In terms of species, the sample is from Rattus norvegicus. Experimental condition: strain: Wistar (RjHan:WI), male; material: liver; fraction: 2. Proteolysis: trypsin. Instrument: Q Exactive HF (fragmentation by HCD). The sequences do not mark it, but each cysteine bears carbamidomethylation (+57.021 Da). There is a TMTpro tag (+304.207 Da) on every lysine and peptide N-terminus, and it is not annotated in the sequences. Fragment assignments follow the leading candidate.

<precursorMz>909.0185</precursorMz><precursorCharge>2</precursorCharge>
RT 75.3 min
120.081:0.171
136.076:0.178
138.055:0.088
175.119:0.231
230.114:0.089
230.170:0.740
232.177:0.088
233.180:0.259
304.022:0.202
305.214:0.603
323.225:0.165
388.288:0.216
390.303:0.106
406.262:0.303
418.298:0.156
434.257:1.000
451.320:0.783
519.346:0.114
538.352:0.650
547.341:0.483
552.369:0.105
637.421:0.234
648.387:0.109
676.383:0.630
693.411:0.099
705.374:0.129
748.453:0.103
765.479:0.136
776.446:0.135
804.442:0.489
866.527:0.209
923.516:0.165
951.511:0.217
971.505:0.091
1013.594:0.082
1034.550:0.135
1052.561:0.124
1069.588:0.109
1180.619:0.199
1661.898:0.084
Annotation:
y1 +K: 451.320
y2 +S: 538.352
y3 +V: 637.421
y4 +Q: 765.479
y5 +T: 866.527
y6 +F: 1013.594
b1 +E: 434.257
b2 +L: 547.341
b3 +E: 676.383
b4 +Q: 804.442
b5 +F: 951.511
b6 +T: 1052.561
b7 +Q: 1180.619
y4-NH3: 748.453
b6-H2O: 1034.550
a1: 406.262
a2: 519.346
a3: 648.387
a4: 776.446
a5: 923.516
int TQ: 230.114
F immonium: 120.081
tag ion: 305.214
Sequences that fit:
#1 ELEQFTQVSK, confident, 99%
Modifications: only the fixed ones
Chemical formula: C69[13C]14H135N15[15N]4O25
Precursor mass error: -0.2 ppm
Backbone bonds with an ion: 9 of 9
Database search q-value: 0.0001
Protein's organism: Rattus norvegicus
Precursor neutral mass: 1816.022 Da
Stretches of unproven order: none